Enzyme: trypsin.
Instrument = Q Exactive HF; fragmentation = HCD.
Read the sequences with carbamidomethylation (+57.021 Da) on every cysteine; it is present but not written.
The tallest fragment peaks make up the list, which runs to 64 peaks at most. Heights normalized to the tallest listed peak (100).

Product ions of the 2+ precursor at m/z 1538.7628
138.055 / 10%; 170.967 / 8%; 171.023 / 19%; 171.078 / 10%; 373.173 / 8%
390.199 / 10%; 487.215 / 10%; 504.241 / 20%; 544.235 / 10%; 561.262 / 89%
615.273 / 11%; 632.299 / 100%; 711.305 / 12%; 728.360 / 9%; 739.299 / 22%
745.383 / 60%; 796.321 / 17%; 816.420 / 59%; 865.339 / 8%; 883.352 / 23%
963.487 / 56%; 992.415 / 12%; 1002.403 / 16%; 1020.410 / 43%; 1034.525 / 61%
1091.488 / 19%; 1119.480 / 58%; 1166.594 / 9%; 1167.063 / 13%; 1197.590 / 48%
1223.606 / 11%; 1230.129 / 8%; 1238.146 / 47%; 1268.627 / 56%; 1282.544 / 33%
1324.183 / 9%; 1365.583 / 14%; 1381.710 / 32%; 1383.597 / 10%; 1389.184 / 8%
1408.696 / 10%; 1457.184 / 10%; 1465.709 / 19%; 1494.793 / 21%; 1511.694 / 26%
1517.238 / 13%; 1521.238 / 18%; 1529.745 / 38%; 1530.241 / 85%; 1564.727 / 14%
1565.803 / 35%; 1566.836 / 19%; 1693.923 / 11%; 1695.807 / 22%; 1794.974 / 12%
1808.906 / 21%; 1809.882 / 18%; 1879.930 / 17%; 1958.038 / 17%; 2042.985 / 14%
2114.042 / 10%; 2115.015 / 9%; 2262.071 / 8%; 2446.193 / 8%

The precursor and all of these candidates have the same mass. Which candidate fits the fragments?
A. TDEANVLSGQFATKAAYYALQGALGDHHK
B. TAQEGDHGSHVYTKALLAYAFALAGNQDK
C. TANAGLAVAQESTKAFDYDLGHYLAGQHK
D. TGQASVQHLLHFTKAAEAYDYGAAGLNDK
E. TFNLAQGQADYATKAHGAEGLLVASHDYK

TAQEGDHGSHVYTKALLAYAFALAGNQDK, option B.

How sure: 99%
Fragment annotation: y3-NH3 (373.173) | y3 (390.199) | b5 (487.215) | y4 (504.241) | y5-NH3 (544.235) | y5 (561.262) | y6-NH3 (615.273) | y6 (632.299) | a7 (711.305) | y7-NH3 (728.360) | b7 (739.299) | y7 (745.383) | b8 (796.321) | y8 (816.420) | b9-H2O (865.339) | b9 (883.352) | y9 (963.487) | a10 (992.415) | b10-H2O (1002.403) | b10 (1020.410) | y10 (1034.525) | a11 (1091.488) | b11 (1119.480) | y11 (1197.590) | y23^2 (1238.146) | y12 (1268.627) | b12 (1282.544) | b13-H2O (1365.583) | y13 (1381.710) | b13 (1383.597) | b28-NH3^2 (1457.184) | b28^2 (1465.709) | y14 (1494.793) | b14 (1511.694) | p-H2O^2 (1529.745) | p-NH3^2 (1530.241) | b15-H2O (1564.727) | y16 (1693.923) | b16 (1695.807) | y17 (1794.974) | b17 (1808.906) | b18 (1879.930) | y18 (1958.038) | b19 (2042.985) | b20 (2114.042)